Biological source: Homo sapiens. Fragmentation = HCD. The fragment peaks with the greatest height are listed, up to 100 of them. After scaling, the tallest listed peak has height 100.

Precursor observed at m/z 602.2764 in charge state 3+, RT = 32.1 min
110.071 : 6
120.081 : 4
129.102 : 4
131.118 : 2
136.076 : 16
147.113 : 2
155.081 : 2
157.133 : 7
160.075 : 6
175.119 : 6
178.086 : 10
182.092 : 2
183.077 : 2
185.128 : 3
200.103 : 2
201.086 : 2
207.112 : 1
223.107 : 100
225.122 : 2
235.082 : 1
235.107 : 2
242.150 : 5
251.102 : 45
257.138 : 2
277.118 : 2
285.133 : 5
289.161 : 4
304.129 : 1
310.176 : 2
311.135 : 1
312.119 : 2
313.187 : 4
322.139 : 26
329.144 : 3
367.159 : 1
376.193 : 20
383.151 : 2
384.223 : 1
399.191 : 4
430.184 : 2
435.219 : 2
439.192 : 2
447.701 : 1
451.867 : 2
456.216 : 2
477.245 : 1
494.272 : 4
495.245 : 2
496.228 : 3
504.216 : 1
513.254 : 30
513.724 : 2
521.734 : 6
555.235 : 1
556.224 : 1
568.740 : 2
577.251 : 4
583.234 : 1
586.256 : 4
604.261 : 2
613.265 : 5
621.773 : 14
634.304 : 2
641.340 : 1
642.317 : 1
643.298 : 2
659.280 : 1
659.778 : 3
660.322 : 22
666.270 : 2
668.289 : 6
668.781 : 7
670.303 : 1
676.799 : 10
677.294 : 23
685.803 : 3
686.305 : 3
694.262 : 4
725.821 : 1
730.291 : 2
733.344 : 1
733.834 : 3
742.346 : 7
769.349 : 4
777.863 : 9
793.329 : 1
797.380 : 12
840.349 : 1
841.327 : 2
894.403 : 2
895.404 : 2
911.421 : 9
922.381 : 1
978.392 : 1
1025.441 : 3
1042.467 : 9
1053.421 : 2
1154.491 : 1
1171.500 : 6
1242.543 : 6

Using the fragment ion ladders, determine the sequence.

The precursor ion (m/z 602.2764, charge 3+) has a neutral mass of 1803.807 Da.

The y ions, taken from the C-terminus, build up from water plus a proton (19.018):
y1 175.119: +156.101 = R
y2 289.161: +114.042 = N
y3 376.193: +87.032 = S
y4 513.254: +137.061 = H
y5 660.322: +147.068 = F
y6 797.380: +137.058 = H
y7 911.421: +114.041 = N
y8 1042.467: +131.046 = M
y9 1171.500: +129.033 = E
y10 1242.543: +71.043 = A
End of the y ladder to MH+: 562.27 = a gap, not read here

b series, read from the N-terminus, starting from a proton (1.007):
b2 251.102: +250.095 = a gap (could be S + Y, in either order)
b3 322.139: +71.037 = A
b4 435.219: +113.080 = L/I
b ion 894.403: +459.184 = a gap, not read here

Joining the ladders at b 435.219 and y 1242.543: 128.06 = Q

What the steps support is [250.095 Da]ALQAEMNHFHSNR; they leave the rest open. Leu and Ile weigh the same, so both are written L.

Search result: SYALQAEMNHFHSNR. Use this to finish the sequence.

250.095 Da is SY, whose residues add up to 250.095.
The whole peptide comes to 1803.811 Da, against 1803.807 measured.

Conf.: 0.99
Interpreted peaks:
- Imm-H, 110.071
- Imm-F, 120.081
- Imm-Y, 136.076
- internal AL-CO, 157.133
- y1, 175.119
- internal AE-H2O, 183.077
- internal AL, 185.128
- internal QA, 200.103
- internal AE, 201.086
- internal YA-CO, 207.112
- a2, 223.107
- internal YA, 235.107
- internal LQ, 242.150
- b2, 251.102
- internal HF-CO, 257.138
- internal HF, 285.133
- y2, 289.161
- b3-H2O, 304.129
- internal QAE-H2O, 311.135
- internal ALQ, 313.187
- b3, 322.139
- internal QAE, 329.144
- y3, 376.193
- internal MNH, 383.151
- internal ALQA, 384.223
- y6++, 399.191
- b4, 435.219
- y7-NH3++, 447.701
- y7++, 456.216
- y4-H2O, 495.245
- y4-NH3, 496.228
- y4, 513.254
- y8++, 521.734
- y9-H2O++, 577.251
- y9++, 586.256
- y10-NH3++, 613.265
- y10++, 621.773
- y5-NH3, 643.298
- y5, 660.322
- y11-H2O++, 676.799
- y11-NH3++, 677.294
- y11++, 685.803
- y11++ 13C, 686.305
- y12-H2O++, 733.344
- y12-NH3++, 733.834
- y12++, 742.346
- y13-NH3++, 769.349
- y13++, 777.863
- y6, 797.380
- b8, 894.403
- b8 13C, 895.404
- y7, 911.421
- y8-NH3, 1025.441
- y8, 1042.467
- y9, 1171.500
- y10, 1242.543